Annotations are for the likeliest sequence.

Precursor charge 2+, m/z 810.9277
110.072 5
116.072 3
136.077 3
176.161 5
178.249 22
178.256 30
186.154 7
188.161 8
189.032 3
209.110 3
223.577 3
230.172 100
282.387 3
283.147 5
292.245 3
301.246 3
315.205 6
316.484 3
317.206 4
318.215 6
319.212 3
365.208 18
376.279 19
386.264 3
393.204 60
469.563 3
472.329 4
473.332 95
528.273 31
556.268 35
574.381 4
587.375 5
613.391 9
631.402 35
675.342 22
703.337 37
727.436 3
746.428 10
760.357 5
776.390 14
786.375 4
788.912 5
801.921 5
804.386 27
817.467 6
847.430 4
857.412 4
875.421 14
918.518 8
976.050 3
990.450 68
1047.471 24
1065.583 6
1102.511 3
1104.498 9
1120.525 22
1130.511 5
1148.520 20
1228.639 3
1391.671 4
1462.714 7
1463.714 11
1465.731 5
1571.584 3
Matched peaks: 376.279: y1 +K[TMT6plex] | 473.332: y2 +P | 574.381: y3 +T | 631.402: y4 +G | 746.428: y5 +D | 817.467: y6 +A | 918.518: y7 +T | 1065.583: y8 +F | 1228.639: y9 +Y | 393.204: b1 +[TMT6plex]-M[Dioxidation] | 556.268: b2 +Y | 703.337: b3 +F | 804.386: b4 +T | 875.421: b5 +A | 990.450: b6 +D | 1047.471: b7 +G | 1148.520: b8 +T | 613.391: y4-H2O | 786.375: b4-H2O | 857.412: b5-H2O | 1130.511: b8-H2O | 365.208: a1 | 528.273: a2 | 675.342: a3 | 776.390: a4 | 847.430: a5 | 1120.525: a8 | 801.921: prec-H2O++ | 136.077: Y immonium | 230.172: whole tag
Candidates, best first:
1) [TMT6plex]-M[Dioxidation]YFTADGTPK[TMT6plex]	0.90
PTMs: a TMT 6/10/11-plex tag on the N-terminus, dioxidation on M1 and a TMT 6/10/11-plex tag on K10
Chemical formula: C67[13C]8H115N13[15N]2O22S
Calculated monoisotopic mass: 1619.8271 Da
Share of listed intensity explained: 78%
Backbone bonds with an ion: 9 of 9
Order taken from the database: none

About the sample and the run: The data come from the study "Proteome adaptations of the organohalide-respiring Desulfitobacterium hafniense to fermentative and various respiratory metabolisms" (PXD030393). The origin of the sample is Desulfitobacterium hafniense DCB-2. Conditions of this sample: strain: DCB-2; material: cells; extract: OFF-Gel peptide fraction; fraction: 06. For digestion, trypsin was used. MS instrument: Orbitrap Fusion Lumos | fragmentation: HCD.